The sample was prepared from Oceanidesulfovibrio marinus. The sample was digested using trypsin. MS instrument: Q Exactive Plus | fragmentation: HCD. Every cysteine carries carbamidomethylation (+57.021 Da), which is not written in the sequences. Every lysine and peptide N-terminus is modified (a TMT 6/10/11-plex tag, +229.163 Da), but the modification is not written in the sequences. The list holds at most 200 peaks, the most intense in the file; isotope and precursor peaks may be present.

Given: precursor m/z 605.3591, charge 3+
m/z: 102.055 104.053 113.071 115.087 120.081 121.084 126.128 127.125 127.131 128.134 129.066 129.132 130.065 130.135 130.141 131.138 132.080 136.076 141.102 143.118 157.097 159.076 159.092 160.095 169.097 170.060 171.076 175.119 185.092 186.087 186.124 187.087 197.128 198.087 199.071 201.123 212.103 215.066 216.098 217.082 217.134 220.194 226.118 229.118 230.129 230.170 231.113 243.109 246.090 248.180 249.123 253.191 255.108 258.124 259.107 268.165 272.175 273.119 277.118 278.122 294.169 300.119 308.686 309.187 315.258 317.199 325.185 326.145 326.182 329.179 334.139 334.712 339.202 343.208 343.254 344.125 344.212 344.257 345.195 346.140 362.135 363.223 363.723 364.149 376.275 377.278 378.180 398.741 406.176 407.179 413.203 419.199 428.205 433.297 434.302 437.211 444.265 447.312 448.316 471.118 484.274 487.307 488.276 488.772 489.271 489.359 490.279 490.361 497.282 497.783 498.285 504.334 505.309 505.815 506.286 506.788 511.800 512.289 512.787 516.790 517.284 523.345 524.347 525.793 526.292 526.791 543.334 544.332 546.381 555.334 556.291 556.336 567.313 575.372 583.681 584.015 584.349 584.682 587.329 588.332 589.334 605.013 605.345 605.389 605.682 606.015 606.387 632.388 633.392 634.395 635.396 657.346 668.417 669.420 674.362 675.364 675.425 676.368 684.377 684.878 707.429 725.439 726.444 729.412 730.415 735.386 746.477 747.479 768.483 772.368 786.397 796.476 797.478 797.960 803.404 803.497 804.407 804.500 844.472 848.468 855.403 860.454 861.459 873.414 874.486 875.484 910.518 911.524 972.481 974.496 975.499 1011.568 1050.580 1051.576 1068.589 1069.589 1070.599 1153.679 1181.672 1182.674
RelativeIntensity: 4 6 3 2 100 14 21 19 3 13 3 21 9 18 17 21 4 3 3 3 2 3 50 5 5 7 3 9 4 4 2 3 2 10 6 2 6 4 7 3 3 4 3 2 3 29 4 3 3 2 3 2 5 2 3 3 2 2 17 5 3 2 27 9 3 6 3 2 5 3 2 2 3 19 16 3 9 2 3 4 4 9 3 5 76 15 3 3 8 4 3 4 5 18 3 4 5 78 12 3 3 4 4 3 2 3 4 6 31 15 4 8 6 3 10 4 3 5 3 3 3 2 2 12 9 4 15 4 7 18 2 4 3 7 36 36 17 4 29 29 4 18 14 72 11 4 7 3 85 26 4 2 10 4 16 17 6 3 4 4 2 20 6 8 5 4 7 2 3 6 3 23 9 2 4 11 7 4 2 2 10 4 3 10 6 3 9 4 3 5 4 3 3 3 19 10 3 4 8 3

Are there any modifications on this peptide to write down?
The answer is no.

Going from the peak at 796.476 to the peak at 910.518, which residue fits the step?
Gap: 114.042 | Match: asparagine (N) | Residue mass: 114.043

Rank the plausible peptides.
LPDLGANTGIWAK, probability 99%

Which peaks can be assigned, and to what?
126.128 reporter | 127.125 reporter | 127.131 reporter | 128.134 reporter | 129.066 int. GA | 129.132 reporter | 130.135 reporter | 130.141 reporter | 131.138 reporter | 159.076 int. TG | 159.092 imm(W) | 160.095 imm(W) isotope | 186.087 int. AN | 198.087 int. NT-H2O | 201.123 int. DL-CO | 216.098 int. NT | 229.118 int. DL | 230.129 int. WA-CO | 230.170 intact tag | 243.109 int. GAN | 255.108 int. NTG-H2O | 258.124 int. WA | 273.119 int. NTG | 308.686 y3-NH3++ | 309.187 y3-NH3++ isotope | 315.258 a1+ | 317.199 y3++ | 343.254 b1+ | 344.257 b1+ isotope | 376.275 y1+ | 377.278 y1+ isotope | 444.265 y6-NH3++ | 447.312 y2+ | 448.316 y2+ isotope | 555.334 b3+ | 556.336 b3+ isotope | 633.392 y3+ | 634.395 y3+ isotope | 635.396 y3+ 2nd isotope | 668.417 b4+ | 669.420 b4+ isotope | 707.429 b5-H2O+ | 725.439 b5+ | 726.444 b5+ isotope | 746.477 y4+ | 747.479 y4+ isotope | 768.483 a6+ | 796.476 b6+ | 797.478 b6+ isotope | 803.497 y5+ | 804.500 y5+ isotope | 910.518 b7+ | 911.524 b7+ isotope | 1011.568 b8+ | 1050.580 b9-H2O+ | 1051.576 b9-H2O+ isotope | 1068.589 b9+ | 1069.589 b9+ isotope | 1070.599 b9+ 2nd isotope | 1153.679 a10+ | 1181.672 b10+ | 1182.674 b10+ isotope

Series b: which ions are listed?
b1, b3, b4, b5, b6, b7, b8, b9 and b10.